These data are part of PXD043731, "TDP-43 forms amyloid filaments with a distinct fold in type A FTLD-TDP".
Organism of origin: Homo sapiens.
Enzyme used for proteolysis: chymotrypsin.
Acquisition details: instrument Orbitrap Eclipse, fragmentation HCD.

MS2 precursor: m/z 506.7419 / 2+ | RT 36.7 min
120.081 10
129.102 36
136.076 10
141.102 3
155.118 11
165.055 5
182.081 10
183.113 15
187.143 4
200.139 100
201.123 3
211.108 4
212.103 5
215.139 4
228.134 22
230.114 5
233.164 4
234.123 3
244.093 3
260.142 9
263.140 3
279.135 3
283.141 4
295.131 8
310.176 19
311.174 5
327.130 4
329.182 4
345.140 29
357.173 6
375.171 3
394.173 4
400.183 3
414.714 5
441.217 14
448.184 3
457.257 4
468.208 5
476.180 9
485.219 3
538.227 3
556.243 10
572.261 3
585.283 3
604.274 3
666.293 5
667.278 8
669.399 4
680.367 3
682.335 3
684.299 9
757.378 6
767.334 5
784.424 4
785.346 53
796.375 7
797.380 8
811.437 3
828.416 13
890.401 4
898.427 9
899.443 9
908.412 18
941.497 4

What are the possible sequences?
NLTQDMKY
Match confidence: confident, 99%

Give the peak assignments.
y1	182.08
y2	310.18
y3	441.22
y4	556.24
y5	684.30
y6	785.35
y7	898.43
b2	228.13
b3	329.18
b5	572.26
y4-H2O	538.23
y5-H2O	666.29
y5-NH3	667.28
y6-H2O	767.33
b2-NH3	211.11
b3-H2O	311.17
a2	200.14
LT-CO internal	187.14
TQ-H2O internal	212.10
LT internal	215.14
TQ internal	230.11
QD internal	244.09
MK internal	260.14
TQD-H2O internal	327.13
TQD internal	345.14
DMK internal	375.17
TQDM internal	476.18
Y immonium	136.08

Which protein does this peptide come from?
Glutathione S-transferase LANCL1 (LANCL1, O43813), residues 337 to 344.

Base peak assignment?
m/z 200.139 is identified as a2, representing the first 2 residues (NL), charge 1+, minus CO.

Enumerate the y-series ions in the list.
y1, y2, y3, y4, y5, y6 and y7.

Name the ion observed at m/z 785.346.
The signal at m/z 785.346 is annotated y6: the last 6 residues (TQDMKY), charge 1+.